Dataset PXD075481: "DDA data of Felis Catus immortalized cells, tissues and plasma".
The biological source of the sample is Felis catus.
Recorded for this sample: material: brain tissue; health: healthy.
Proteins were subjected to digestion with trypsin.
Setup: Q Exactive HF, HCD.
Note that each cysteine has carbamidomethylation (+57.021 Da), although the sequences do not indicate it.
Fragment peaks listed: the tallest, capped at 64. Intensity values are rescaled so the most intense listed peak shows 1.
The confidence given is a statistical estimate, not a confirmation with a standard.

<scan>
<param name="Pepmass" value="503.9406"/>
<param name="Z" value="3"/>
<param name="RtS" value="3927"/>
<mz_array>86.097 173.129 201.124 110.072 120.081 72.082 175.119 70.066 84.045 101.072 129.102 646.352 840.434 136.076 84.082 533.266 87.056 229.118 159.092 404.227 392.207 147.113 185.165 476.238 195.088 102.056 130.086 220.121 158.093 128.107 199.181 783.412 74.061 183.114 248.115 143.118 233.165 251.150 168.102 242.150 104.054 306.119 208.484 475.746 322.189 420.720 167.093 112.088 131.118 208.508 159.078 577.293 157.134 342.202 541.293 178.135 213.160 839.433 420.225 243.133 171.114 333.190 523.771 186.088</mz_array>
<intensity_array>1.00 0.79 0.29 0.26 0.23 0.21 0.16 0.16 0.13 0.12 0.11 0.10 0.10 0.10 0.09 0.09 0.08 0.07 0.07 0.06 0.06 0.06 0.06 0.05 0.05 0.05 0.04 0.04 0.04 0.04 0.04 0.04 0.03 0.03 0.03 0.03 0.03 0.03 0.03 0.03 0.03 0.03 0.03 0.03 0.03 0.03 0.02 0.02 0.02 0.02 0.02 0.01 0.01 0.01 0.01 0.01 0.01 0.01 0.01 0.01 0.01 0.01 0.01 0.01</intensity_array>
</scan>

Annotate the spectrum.
175.119 is y1; 333.190 is y3; 404.227 is y4; 533.266 is y5; 646.352 is y6; 783.412 is y7; 392.207 is y7 2+; 840.434 is y8; 420.720 is y8 2+; 541.293 is y10 2+; 201.124 is b2; 158.093 is y1-NH3; 475.746 is y9-H2O 2+; 476.238 is y9-NH3 2+; 183.114 is b2-H2O; 173.129 is a2; 159.078 is int AS; 167.093 is int GH-CO; 186.088 is int QG; 195.088 is int GH; 229.118 is int LD; 242.150 is int LQ; 243.133 is int LE; 251.150 is int HL; 342.202 is int LLD; 84.045 is imm. E-H2O; 86.097 is imm. L/I; 101.072 is imm. Q; 102.056 is imm. E; 110.072 is imm. H; 112.088 is imm. R-NH3

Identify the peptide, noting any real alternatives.
  SLLDLQGHLEAASR - 0.99

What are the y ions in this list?
y1, y3, y4, y5, y6, y7, y8 and y10.